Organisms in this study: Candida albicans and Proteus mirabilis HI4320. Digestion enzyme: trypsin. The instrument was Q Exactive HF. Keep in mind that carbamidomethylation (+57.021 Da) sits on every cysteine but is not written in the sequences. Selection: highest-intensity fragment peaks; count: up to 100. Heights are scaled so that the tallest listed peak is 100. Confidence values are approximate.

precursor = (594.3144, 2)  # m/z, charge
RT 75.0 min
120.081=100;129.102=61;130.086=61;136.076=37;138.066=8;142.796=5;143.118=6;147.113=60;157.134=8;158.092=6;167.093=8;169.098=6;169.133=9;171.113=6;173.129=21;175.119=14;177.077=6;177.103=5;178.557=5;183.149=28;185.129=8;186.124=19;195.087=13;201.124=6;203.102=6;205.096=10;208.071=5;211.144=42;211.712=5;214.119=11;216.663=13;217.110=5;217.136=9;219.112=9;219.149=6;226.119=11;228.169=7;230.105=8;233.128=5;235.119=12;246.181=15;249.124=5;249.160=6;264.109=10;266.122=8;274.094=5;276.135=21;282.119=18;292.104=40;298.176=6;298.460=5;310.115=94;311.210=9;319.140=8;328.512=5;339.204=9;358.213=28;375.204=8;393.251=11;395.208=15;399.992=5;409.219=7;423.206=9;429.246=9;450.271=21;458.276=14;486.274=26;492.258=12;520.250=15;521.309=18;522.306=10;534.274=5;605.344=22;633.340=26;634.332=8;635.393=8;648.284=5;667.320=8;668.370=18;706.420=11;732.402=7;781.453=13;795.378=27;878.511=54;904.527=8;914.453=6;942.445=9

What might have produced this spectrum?
  DGHPLFAGFVK (confidence 99%)

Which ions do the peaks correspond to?
120.081: imm. F; 129.102: y1-H2O+; 130.086: y1-NH3+; 147.113: y1+; 167.093: int. GH-CO; 177.103: int. GF-CO; 183.149: int. PL-CO; 195.087: int. GH; 205.096: int. GF; 211.144: int. PL; 219.112: int. FA; 228.169: y2-H2O+; 235.119: int. HP; 246.181: y2+; 276.135: int. FAG; 282.119: a3+; 292.104: b3-H2O+; 310.115: b3+; 358.213: int. PLF; 375.204: int. AGFV; 393.251: y3+; 429.246: int. PLFA; 450.271: y4+; 486.274: int. PLFAG; 492.258: a5+; 520.250: b5+; 521.309: y5+; 633.340: int. PLFAGF; 667.320: b6+; 668.370: y6+; 781.453: y7+; 795.378: b8+; 878.511: y8+; 914.453: a9+; 942.445: b9+

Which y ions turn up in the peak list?
y1, y2, y3, y4, y5, y6, y7 and y8.